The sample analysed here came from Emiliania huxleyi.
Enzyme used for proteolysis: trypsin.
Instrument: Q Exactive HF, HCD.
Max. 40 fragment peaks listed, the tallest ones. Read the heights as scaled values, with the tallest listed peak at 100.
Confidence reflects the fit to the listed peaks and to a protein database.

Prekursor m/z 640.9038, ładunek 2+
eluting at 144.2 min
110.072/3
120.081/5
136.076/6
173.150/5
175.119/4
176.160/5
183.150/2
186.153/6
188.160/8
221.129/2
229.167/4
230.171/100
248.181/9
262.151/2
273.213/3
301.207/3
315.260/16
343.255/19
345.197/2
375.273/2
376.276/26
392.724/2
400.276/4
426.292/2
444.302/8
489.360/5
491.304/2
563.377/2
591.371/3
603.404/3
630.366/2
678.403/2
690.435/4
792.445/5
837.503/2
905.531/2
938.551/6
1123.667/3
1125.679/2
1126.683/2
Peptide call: [TMT6plex]-ITFSNLK[TMT6plex]
ID confidence: 99%
Calculated mass: 1279.7906 Da
Share of listed intensity explained: 72%
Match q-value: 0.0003
Order not shown by the fragments: none
Peaks accounted for:
230.171 tag ion
376.276 y1
343.255 b1
315.260 a1
444.302 b2
938.551 y6
489.360 y2
792.445 b5
120.081 imm. F
690.435 y4
591.371 b3
603.404 y3
837.503 y5
563.377 a3
678.403 b4
426.292 b2-H2O
905.531 b6